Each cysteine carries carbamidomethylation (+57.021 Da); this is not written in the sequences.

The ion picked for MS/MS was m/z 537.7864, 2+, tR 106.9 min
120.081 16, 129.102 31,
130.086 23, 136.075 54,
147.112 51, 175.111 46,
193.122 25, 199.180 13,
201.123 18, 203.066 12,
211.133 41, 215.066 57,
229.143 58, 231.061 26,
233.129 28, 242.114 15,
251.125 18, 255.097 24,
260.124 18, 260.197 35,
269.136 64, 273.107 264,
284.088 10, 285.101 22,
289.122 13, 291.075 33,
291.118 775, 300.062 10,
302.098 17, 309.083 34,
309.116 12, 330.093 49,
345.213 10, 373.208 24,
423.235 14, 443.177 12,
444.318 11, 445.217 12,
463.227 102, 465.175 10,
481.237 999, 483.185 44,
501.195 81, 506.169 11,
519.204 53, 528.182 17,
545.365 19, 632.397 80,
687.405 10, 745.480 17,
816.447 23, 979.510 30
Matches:
1) (ac)-GDDLSTAILK (low)
Peak identities: [(129.102, "y1-H2O"), (130.086, "y1-NH3"), (147.112, "y1"), (215.066, "b2"), (260.197, "y2"), (302.098, "a3"), (330.093, "b3"), (443.177, "b4"), (444.318, "y4"), (545.365, "y5"), (632.397, "y6"), (745.480, "y7")]

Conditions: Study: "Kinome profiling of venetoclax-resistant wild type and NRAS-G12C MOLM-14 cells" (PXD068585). The sample was prepared from Homo sapiens. The study asks how acute myeloid leukemia cells become resistant to venetoclax and gilteritinib, with RAS pathway stimulation as the suspected cause. Kinome profiling by multiplexed kinase inhibitor bead enrichment compared MOLM-14 cells with wild type or G12C-mutant NRAS, either treatment-naive or venetoclax resistant. Conditions of this sample: strain: MOLM-14; material: cells; genotype: NRAS G12C; extract: multiplexed kinase inhibitor bead enrichment. The proteins had been digested by trypsin. Fragmentation: HCD; instrument: Q Exactive HF.